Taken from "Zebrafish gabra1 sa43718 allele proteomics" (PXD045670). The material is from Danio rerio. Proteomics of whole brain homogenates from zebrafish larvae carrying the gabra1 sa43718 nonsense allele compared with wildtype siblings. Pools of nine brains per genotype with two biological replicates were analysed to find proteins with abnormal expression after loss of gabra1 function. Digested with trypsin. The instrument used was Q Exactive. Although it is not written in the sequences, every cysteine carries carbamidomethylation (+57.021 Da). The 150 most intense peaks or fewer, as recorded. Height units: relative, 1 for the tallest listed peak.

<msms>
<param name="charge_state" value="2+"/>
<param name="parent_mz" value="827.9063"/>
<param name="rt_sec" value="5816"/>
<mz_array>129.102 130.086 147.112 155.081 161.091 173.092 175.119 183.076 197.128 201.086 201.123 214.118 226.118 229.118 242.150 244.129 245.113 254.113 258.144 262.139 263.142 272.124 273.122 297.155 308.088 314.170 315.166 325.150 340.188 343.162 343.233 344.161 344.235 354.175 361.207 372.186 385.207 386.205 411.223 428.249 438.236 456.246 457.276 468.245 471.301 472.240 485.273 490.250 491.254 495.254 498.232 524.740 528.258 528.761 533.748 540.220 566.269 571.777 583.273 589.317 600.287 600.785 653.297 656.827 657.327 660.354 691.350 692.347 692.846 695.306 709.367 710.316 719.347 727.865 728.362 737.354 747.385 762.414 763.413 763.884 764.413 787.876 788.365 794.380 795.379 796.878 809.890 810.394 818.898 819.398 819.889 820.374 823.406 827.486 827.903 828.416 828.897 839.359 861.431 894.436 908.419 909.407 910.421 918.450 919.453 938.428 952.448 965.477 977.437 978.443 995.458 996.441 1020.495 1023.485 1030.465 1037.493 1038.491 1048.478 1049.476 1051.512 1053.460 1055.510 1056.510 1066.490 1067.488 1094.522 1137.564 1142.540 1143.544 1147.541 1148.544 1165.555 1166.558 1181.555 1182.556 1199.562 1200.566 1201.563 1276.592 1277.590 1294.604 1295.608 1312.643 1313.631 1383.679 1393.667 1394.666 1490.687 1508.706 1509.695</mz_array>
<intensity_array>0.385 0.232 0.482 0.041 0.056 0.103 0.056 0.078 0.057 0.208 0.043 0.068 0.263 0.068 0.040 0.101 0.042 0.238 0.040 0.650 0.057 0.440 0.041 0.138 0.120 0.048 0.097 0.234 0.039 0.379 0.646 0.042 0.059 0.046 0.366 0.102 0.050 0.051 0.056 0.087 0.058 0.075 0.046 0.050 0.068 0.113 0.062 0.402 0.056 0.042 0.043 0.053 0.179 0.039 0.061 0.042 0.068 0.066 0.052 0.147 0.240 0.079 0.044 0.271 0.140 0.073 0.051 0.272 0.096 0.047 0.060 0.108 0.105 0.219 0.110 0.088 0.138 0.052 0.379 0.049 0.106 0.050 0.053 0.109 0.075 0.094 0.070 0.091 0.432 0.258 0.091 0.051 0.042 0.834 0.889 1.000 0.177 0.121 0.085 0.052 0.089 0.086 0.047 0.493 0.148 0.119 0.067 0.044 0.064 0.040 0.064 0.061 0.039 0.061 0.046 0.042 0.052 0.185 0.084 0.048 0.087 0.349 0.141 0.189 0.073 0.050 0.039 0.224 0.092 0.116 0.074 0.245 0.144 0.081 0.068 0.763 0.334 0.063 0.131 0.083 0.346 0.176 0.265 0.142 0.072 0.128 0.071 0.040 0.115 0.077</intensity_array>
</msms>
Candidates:
1) EAAALGSHGNSAVEVDK - firm
Elemental formula: C68H111N21O27
Monoisotopic mass: 1653.7958 Da
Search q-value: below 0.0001
Species: Danio rerio
Neutral mass: 1653.798 Da
Order taken from the database: E1-A2
Fragment annotation:
147.112 → y1+
262.139 → y2+
361.207 → y3+
490.250 → y4+
589.317 → y5+
660.354 → y6+
747.385 → y7+
861.431 → y8+
918.450 → y9+
1055.510 → y10+
528.258 → y10++
1142.540 → y11+
571.777 → y11++
1199.562 → y12+
1312.643 → y13+
656.827 → y13++
1383.679 → y14+
692.347 → y14++
727.865 → y15++
201.086 → b2+
272.124 → b3+
343.162 → b4+
456.246 → b5+
737.354 → b8+
794.380 → b9+
908.419 → b10+
995.458 → b11+
498.232 → b11++
1066.490 → b12+
533.748 → b12++
1165.555 → b13+
1294.604 → b14+
1393.667 → b15+
1508.706 → b16+
129.102 → y1-H2O+
130.086 → y1-NH3+
245.113 → y2-NH3+
472.240 → y4-H2O+
1037.493 → y10-H2O+
1038.491 → y10-NH3+
1181.555 → y12-H2O+
183.076 → b2-H2O+
254.113 → b3-H2O+
325.150 → b4-H2O+
438.236 → b5-H2O+
495.254 → b6-H2O+
719.347 → b8-H2O+
977.437 → b11-H2O+
1048.478 → b12-H2O+
524.740 → b12-H2O++
1147.541 → b13-H2O+
1276.592 → b14-H2O+
1490.687 → b16-H2O+
173.092 → a2+
244.129 → a3+
315.166 → a4+
428.249 → a5+
1137.564 → a13+
818.898 → precursor-H2O++
827.903 → precursor++
201.123 → int(VE-CO)
214.118 → int(AAA)
229.118 → int(VE)
242.150 → int(ALG)
258.144 → int(LGS)
372.186 → int(NSAV)
263.142 → y2+ isotope
491.254 → y4+ isotope
528.761 → y10++ isotope
657.327 → y13++ isotope
692.846 → y14++ isotope
728.362 → y15++ isotope
795.379 → b9+ isotope
819.398 → precursor-H2O++ isotope
919.453 → y9+ isotope
978.443 → b11-H2O+ isotope
1049.476 → b12-H2O+ isotope
1056.510 → y10+ isotope
1067.488 → b12+ isotope
1143.544 → y11+ isotope
1148.544 → b13-H2O+ isotope
1166.558 → b13+ isotope
1182.556 → y12-H2O+ isotope
1200.566 → y12+ isotope
1201.563 → y12+ 2nd isotope
1277.590 → b14-H2O+ isotope
1295.608 → b14+ isotope
1394.666 → b15+ isotope